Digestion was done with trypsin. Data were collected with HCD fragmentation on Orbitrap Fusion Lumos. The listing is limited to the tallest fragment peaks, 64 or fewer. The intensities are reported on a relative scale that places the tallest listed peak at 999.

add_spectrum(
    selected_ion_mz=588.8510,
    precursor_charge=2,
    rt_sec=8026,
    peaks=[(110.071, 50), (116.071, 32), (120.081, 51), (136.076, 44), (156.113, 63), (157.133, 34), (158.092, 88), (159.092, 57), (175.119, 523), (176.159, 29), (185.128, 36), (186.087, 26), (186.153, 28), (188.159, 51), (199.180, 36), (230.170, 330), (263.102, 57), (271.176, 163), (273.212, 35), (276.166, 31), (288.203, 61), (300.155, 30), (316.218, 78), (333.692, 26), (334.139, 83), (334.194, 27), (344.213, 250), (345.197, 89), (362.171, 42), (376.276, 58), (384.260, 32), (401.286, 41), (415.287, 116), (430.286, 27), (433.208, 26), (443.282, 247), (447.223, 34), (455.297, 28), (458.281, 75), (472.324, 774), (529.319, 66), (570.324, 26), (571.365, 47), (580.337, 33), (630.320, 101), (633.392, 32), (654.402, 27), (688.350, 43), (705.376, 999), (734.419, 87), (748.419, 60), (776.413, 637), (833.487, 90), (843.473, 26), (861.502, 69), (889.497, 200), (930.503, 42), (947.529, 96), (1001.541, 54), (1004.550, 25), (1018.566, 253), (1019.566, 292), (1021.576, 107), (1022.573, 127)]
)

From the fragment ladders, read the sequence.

The precursor is at m/z 588.8510, its charge is 2+, and its neutral mass is 1175.687 Da.

y fragments, read from the C-terminus, starting with one water and one proton (19.018):
y1 175.119: +156.101 = R
y2 288.203: +113.084 = L/I
y3 401.286: +113.083 = L/I
y4 472.324: +71.038 = A
y6 734.419: +262.095 = a mass that would fit D + F, or M + M
y7 833.487: +99.068 = V
Gap from the last y ion to MH+: 343.21 = N with the terminal +229.16

b ions read from the N-terminal end; the starting point is a proton (1.007):
b1 344.213: +343.206 = N with the terminal +229.16
b2 443.282: +99.069 = V
b4 705.376: +262.094 = a mass that would fit D + F, or M + M
b5 776.413: +71.037 = A
b6 889.497: +113.084 = L/I
From the last b ion to the whole peptide (MH+ - H2O): 269.19 = a mass that would fit L/I + R

Together the steps give (tmt)-NV<262.094>ALLR, with each open stretch written as its mass. Each L may be isoleucine.

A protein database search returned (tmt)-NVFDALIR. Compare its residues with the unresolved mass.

Gap 262.094 -> FD (262.095)
Its calculated mass is 1175.687 Da, and the precursor gives 1175.687.

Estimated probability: 99%
Fragment assignments: immonium F (120.081); int AL-CO (157.133); y1-NH3 (158.092); y1 (175.119); int AL (185.128); whole tag (230.170); int FD (263.102); y2-NH3 (271.176); y2 (288.203); int DAL (300.155); a1 (316.218); int FDA (334.139); b1 (344.213); int VFD (362.171); y3-NH3 (384.260); y3 (401.286); a2 (415.287); int VFDA (433.208); b2 (443.282); int FDAL (447.223); y4-NH3 (455.297); y4 (472.324); y5-NH3 (570.324); precursor-NH3 2+ (580.337); b4-NH3 (688.350); b4 (705.376); y6 (734.419); a5 (748.419); b5 (776.413); y7 (833.487); a6 (861.502); b6 (889.497)